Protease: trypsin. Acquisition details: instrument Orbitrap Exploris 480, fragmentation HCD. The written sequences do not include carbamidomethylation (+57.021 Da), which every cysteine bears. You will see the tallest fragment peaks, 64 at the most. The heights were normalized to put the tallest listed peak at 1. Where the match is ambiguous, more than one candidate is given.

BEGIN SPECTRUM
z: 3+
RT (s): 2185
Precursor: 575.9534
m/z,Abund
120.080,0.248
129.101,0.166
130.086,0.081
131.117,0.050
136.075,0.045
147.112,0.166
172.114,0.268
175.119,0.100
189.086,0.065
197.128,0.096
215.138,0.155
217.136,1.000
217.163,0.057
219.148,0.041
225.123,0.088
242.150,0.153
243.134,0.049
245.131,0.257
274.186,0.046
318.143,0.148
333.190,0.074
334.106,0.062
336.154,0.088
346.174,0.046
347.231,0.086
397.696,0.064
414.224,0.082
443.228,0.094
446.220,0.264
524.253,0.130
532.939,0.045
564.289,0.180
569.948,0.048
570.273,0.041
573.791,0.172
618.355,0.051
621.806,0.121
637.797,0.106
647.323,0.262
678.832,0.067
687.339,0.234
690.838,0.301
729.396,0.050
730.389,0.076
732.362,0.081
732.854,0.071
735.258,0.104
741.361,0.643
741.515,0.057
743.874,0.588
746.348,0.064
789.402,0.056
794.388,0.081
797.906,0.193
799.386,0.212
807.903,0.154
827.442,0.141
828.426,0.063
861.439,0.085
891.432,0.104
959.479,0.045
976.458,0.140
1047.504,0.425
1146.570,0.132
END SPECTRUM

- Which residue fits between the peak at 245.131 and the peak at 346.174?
  The separation is 101.043, consistent with threonine (T) at residue mass 101.048.

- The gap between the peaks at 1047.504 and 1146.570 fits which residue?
  The separation is 99.066, consistent with valine (V) at residue mass 99.068.

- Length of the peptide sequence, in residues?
  15 residues.

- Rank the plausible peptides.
  #1 MLTSFVADNERDSLK - very strong

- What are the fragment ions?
  120.080 [Imm-F]; 129.101 [y1-H2O]; 130.086 [y1-NH3]; 147.112 [y1]; 189.086 [internal TS]; 197.128 [internal LT-H2O]; 215.138 [internal LT]; 217.136 [a2]; 245.131 [b2]; 318.143 [internal TSF-H2O]; 336.154 [internal TSF]; 346.174 [b3]; 347.231 [y3]; 524.253 [y9++]; 569.948 [p-H2O+++]; 570.273 [p-NH3+++]; 573.791 [y10++]; 618.355 [y5]; 647.323 [y11++]; 690.838 [y12++]; 732.854 [y13-NH3++]; 741.361 [y13++]; 797.906 [y14++]; 861.439 [y7]; 976.458 [y8]; 1047.504 [y9]; 1146.570 [y10]

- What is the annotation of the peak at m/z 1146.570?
  For m/z 1146.570, the assignment is y10: the last 10 residues (VADNERDSLK), charge 1+.

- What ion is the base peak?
  m/z: 217.136 | Ion: a2 | Description: the first 2 residues (ML), charge 1+, minus CO

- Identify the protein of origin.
  Nulp1-pending protein (CELE_K07A12.1, P90919), residues 425 to 439.